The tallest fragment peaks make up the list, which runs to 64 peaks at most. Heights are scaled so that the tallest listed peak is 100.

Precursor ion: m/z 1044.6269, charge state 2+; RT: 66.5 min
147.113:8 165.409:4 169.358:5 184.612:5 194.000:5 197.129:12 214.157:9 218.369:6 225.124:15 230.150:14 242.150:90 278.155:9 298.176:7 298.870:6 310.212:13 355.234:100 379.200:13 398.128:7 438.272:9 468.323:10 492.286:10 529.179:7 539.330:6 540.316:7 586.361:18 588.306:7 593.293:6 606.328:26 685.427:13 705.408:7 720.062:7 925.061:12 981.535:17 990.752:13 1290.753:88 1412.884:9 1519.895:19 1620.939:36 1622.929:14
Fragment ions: 147.113 y1; 197.129 internal PV; 214.157 a2; 225.124 b2-NH3; 230.150 internal TK; 242.150 b2; 278.155 y2; 310.212 internal PVI; 355.234 b3; 379.200 y3; 468.323 b4; 492.286 y4; 586.361 internal PVIYL; 606.328 y5; 685.427 internal PVIYLV; 981.535 y8; 1290.753 y11; 1519.895 y13; 1620.939 y14
Match: IQLITTKPVIYLVNLTMK
Assignment confidence: almost certain
Close rivals: nothing close
Modified residues: none; Molecular formula: C98H170N22O25S; Monoisotopic mass: 2087.2428 Da; Precursor mass error: -1.7 ppm; Species: Gibberella zeae; Residues whose order the peaks leave open: I1-Q2, T6-K7, P8-I10, Y11-V13

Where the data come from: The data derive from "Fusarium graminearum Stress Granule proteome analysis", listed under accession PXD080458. This sample is of Fusarium graminearum origin. The sample: extract: stress granule-enriched fraction. Protease used: trypsin. The instrument was Q Exactive.